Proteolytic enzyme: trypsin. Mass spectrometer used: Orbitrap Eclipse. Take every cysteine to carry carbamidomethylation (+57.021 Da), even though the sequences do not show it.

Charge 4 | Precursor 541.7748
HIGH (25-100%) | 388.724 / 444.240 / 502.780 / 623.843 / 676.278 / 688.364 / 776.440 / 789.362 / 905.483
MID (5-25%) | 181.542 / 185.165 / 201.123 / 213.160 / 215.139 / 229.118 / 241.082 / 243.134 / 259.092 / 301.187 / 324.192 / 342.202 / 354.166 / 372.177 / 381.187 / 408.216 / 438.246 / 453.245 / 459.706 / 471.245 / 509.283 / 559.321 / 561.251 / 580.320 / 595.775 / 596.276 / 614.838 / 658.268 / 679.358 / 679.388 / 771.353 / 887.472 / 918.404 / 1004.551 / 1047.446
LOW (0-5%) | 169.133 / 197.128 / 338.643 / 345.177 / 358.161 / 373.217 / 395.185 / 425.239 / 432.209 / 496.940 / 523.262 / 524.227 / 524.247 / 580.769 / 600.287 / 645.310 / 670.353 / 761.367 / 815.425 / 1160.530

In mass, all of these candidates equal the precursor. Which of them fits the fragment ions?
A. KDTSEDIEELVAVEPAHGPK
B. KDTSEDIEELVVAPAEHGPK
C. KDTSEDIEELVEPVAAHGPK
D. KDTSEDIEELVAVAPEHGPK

The answer is C.

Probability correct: 0.99
Marked peaks: 676.28 b6, 776.44 y8, 388.72 y8²⁺, 789.36 b7, 444.24 y9-H2O²⁺, 905.48 y9, 623.84 y12²⁺, 502.78 y10²⁺, 688.36 y13²⁺, 1047.45 b9, 580.32 y6, 559.32 y11²⁺, 918.40 b8, 679.36 y13-H2O²⁺, 229.12 internal DI, 1004.55 y10, 243.13 internal IE, 453.25 y9²⁺, 561.25 b5, 259.09 internal EE, 201.12 internal DI-CO, 372.18 internal IEE, 614.84 y12-H2O²⁺, 185.17 internal LV-CO, 215.14 internal IE-CO, 354.17 internal IEE-H2O, 658.27 b6-H2O, 342.20 internal ELV, 213.16 internal LV, 771.35 b7-H2O, 679.39 y7, 438.25 y4, 509.28 y5, 471.25 internal EELV, 301.19 y3, 324.19 internal ELV-H2O, 459.71 b8²⁺, 887.47 y9-H2O, 241.08 internal EE-H2O, 1160.53 b10, 425.24 internal VEPV, 197.13 internal PV, 338.64 b6²⁺, 761.37 a7, 169.13 internal PV-CO, 524.23 b9²⁺, 373.22 y11³⁺, 432.21 b4, 496.94 y14³⁺, 358.16 internal EDI, 345.18 b3, 580.77 b10²⁺, 395.19 b7²⁺